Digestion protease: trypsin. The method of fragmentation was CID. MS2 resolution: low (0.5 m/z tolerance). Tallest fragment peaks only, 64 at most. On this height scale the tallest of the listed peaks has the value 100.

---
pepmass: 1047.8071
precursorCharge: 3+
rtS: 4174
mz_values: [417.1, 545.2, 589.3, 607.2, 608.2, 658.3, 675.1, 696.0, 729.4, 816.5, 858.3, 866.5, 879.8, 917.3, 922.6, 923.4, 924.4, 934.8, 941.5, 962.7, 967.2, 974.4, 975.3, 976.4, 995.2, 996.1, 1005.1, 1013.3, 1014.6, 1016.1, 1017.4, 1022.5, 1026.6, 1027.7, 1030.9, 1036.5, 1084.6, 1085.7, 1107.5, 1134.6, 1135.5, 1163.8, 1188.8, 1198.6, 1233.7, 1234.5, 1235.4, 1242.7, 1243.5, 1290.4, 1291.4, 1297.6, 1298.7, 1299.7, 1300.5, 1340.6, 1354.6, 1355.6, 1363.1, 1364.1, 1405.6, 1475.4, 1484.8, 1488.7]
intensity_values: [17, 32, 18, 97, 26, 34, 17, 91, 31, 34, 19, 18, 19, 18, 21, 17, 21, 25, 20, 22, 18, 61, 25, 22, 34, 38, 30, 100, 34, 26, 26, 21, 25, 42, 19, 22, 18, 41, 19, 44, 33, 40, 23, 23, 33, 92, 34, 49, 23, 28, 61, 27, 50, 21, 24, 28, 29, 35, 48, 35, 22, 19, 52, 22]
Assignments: y(3) +LER at 417.1, y(4) +Q at 545.2, y(5) +L at 658.3, y(6) +A at 729.4, y(7) +S at 816.5, y(8) +T at 917.3, y(9) +G at 974.4, y(10) +C[Carbamidomethyl] at 1134.6, y(11) +Y at 1297.6, y(22)(2+) at 1234.5, b(15)(2+) at 879.8, b(18)(2+) +SYC[Carbamidomethyl] at 1084.6, b(20)(2+) +GT at 1163.8, b(22)(2+) +SA at 1242.7, b(24)(2+) +LQ at 1363.1, y(26)-18(2+) at 1488.7, y(9) isotope at 975.3, y(10) isotope at 1135.5
Match: FWEVIGEEH[Carbamidomethyl]GIDC[Carbamidomethyl]AGSYC[Carbamidomethyl]GTSALQLER, probability 35% or FWEVIGEE[Carbamidomethyl]HGIDC[Carbamidomethyl]AGSYC[Carbamidomethyl]GTSALQLER, probability 10% or FWEVIGE[Carbamidomethyl]EHGIDC[Carbamidomethyl]AGSYC[Carbamidomethyl]GTSALQLER, probability 10% or FWEVIGEEHGID[Carbamidomethyl]C[Carbamidomethyl]AGSYC[Carbamidomethyl]GTSALQLER, probability 5%
Localization is not certain.
Neutral mass: 3140.399 Da